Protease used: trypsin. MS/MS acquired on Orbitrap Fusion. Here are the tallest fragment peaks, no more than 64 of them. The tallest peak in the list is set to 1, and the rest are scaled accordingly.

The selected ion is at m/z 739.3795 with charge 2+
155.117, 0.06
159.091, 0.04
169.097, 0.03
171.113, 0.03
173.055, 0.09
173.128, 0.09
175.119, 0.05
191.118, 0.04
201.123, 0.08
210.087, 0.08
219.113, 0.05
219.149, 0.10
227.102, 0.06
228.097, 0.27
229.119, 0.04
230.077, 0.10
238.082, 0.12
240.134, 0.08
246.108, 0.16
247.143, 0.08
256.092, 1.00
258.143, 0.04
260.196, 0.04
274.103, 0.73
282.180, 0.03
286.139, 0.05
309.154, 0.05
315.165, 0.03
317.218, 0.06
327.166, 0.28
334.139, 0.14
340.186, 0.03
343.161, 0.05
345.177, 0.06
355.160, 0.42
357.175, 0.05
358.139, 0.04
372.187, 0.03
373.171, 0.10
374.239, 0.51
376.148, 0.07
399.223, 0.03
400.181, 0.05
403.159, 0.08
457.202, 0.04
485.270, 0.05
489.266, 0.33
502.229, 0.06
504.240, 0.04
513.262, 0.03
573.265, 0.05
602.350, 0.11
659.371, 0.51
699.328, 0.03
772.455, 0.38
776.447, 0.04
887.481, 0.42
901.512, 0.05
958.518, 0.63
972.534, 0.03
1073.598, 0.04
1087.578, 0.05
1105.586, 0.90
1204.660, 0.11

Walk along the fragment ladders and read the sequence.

The precursor is at m/z 739.3795, its charge is 2+, and its neutral mass is 1476.744 Da.

y series from the C-terminal end, starting value H2O + H+ (19.018):
y2 260.196: +241.178 = a gap consistent with K + L/I
y3 317.218: +57.022 = G
y4 374.239: +57.021 = G
y5 489.266: +115.027 = D
y6 602.350: +113.084 = L/I
y7 659.371: +57.021 = G
y8 772.455: +113.084 = L/I
y9 887.481: +115.026 = D
y10 958.518: +71.037 = A
y11 1105.586: +147.068 = F
y12 1204.660: +99.074 = V
Taking the last y ion from MH+ leaves 273.09 = a gap consistent with S + W

The b series goes from the N-terminus, and its starting value is a proton (1.007):
b2 173.055: +172.048 = a gap consistent with D + G
b3 274.103: +101.048 = T
b4 373.171: +99.068 = V

Sequence with mass gaps: <172.048>TVFADLGLDGG<241.178>. Each L may be isoleucine.

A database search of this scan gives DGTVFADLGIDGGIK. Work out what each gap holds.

DG weighs 172.048, for the gap of 172.048.
IK weighs 241.179, for the gap of 241.178.
Peptide mass: 1476.746 Da (calculated).

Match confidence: near certain
Peak labels: 256.092 [b(3)-H2O], 1105.586 [y(11)], 274.103 [b(3)], 958.518 [y(10)], 374.239 [y(4)], 659.371 [y(7)], 355.160 [b(4)-H2O], 887.481 [y(9)], 772.455 [y(8)], 489.266 [y(5)], 246.108 [a(3)], 334.139 [int(FAD)], 1204.660 [y(12)], 602.350 [y(6)], 230.077 [int(DGG)], 219.149 [int(VF-CO)], 373.171 [b(4)], 173.055 [b(2)], 173.128 [int(TV-CO)], 247.143 [int(VF)], 240.134 [int(GTV-H2O)], 201.123 [int(TV)], 502.229 [b(5)-H2O], 317.218 [y(3)], 345.177 [a(4)], 219.113 [int(FA)], 343.161 [int(GIDG)], 357.175 [int(ADLG)], 573.265 [b(6)-H2O], 1087.578 [y(11)-H2O], 286.139 [int(DLG)], 258.143 [int(GTV)], 260.196 [y(2)], 229.119 [int(DL)], 191.118 [int(FA-CO)], 171.113 [int(LG)], 399.223 [int(DLGI)]